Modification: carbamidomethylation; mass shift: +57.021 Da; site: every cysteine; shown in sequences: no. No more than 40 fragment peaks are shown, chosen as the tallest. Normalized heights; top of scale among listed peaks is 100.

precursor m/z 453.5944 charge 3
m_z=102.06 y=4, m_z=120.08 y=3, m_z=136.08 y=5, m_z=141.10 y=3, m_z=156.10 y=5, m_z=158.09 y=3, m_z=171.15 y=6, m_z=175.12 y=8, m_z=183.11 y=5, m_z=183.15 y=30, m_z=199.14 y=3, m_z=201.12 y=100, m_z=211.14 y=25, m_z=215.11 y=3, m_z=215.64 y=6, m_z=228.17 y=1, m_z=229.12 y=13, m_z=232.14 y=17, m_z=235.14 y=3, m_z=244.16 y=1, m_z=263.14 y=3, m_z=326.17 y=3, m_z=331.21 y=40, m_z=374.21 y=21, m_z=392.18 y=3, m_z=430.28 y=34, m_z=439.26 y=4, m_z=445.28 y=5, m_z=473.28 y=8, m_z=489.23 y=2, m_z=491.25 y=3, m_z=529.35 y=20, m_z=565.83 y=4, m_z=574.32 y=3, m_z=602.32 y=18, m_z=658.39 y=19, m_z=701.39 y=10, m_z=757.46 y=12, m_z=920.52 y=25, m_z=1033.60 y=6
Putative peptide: DIPLYVEVVVGR [0.99]
Modified residues: none | Error: +0.6 ppm | Explained intensity: 95% | Backbone bonds with an ion: 10 of 11 | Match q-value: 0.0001
Labelled peaks:
175.12: y1
232.14: y2
331.21: y3
430.28: y4
215.64: y4 2+
529.35: y5
658.39: y6
757.46: y7
920.52: y8
1033.60: y9
565.83: y10 2+
229.12: b2
326.17: b3
439.26: b4
602.32: b5
701.39: b6
158.09: y1-NH3
215.11: y2-NH3
201.12: a2
574.32: a5
171.15: int VV-CO
183.15: int IP-CO
199.14: int VV
211.14: int IP
235.14: int YV-CO
263.14: int YV
374.21: int PLY
392.18: int YVE
473.28: int PLYV
491.25: int YVEV
102.06: immonium E
136.08: immonium Y

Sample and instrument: The sample was taken from Psylliodes chrysocephalus. Peptides were produced with trypsin as the protease. Instrument: Q Exactive, HCD.